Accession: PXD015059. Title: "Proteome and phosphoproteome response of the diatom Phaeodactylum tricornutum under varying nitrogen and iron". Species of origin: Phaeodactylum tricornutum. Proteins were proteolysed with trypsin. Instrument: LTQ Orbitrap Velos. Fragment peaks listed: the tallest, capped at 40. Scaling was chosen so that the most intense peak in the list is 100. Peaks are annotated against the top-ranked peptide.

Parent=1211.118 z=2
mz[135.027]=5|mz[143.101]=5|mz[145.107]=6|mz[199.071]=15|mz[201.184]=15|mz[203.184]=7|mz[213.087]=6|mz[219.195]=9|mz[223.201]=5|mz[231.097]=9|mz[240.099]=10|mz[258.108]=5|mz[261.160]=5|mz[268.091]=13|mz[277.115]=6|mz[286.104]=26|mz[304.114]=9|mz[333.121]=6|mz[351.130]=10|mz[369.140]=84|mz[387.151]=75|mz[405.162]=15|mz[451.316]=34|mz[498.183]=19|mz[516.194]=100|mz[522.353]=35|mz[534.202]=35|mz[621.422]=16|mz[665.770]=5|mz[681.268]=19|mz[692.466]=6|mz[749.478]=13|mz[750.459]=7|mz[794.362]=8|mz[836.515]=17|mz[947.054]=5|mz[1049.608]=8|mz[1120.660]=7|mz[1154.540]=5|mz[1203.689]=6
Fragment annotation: y1 +K(+304.21) 451.316, y2 +A 522.353, y3 +V 621.422, y4 +A 692.466, y5 +G 749.478, y6 +S 836.515, y9 +GGV 1049.608, y10 +A 1120.660, b3 +(+42.01)-SSS 304.114, b4 +T 405.162, b5 +E 534.202, b6 +F 681.268, b7 +L 794.362, b10 +VNF 1154.540, y11-CH4SO 1203.689, b2-H2O 199.071, b3-H2O 286.104, b4-H2O 387.151, b5-H2O 516.194, internal TE-H2O 213.087, internal TE 231.097, internal FL 261.160, internal EF 277.115, internal M(+15.99)AGG 333.121
Suggested sequence: (+42.01)-SSSTEFLVNFM(+15.99)AGGVSGAVAK(+304.21) - 99%
Modified residues: acetylation on the N-terminus, oxidation on M11 and an iTRAQ 8-plex tag on K21; Formula: C99[13C]7H169N26[15N]O35S; Source protein: ADP/ATP translocase (PTTT1_LOCUS19544, A0A8J9X2W8); Protein positions: 2-22; Species: Phaeodactylum tricornutum; Measured neutral mass: 2420.221 Da